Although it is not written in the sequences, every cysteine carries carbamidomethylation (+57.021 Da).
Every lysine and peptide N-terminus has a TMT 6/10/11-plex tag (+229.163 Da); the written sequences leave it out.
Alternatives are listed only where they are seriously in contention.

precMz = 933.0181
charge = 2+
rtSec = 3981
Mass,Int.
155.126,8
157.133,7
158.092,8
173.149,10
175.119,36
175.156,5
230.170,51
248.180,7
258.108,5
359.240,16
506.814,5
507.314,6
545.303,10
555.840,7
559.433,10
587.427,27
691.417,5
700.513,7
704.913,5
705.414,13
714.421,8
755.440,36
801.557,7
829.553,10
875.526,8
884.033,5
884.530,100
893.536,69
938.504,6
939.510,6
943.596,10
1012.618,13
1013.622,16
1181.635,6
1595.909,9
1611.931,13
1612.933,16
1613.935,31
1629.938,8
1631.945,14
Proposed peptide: KLENS(+79.97)PLGEALR (0.99)
Modified residues: phosphorylation on S5 | Calculated monoisotopic mass: 1864.0225 Da | Error: -0.5 ppm | Intensity explained: 44% | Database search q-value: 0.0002 | Taxon: Homo sapiens | Precursor neutral mass: 1864.022 Da
Peak identities: 175.119 (y1+ +R) | 359.240 (y3+ +AL) | 545.303 (y5+ +GE) | 755.440 (y7+ +PL) | 587.427 (b1+ +K) | 700.513 (b2+ +L) | 829.553 (b3+ +E) | 943.596 (b4+ +N) | 158.092 (y1-NH3+) | 938.504 (y9-H3PO4+) | 1012.618 (b5-H3PO4+) | 704.913 (b9-H3PO4++) | 559.433 (a1+) | 801.557 (a3+) | 884.033 (parent-H3PO4++) | 258.108 (internal GEA) | 230.170 (cleaved tag) | 939.510 (y9-H3PO4+ iso1) | 1013.622 (b5-H3PO4+ iso1)

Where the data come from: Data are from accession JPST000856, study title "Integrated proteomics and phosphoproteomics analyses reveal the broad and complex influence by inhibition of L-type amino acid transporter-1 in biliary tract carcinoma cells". The sample material stems from Homo sapiens. Conditions of this sample: strain: HuCCT1; material: biliary tract cancer cells; extract: IMAC phosphopeptide enrichment. Peptides were generated by digestion with trypsin. The mass spectrometer used for acquisition was Q Exactive.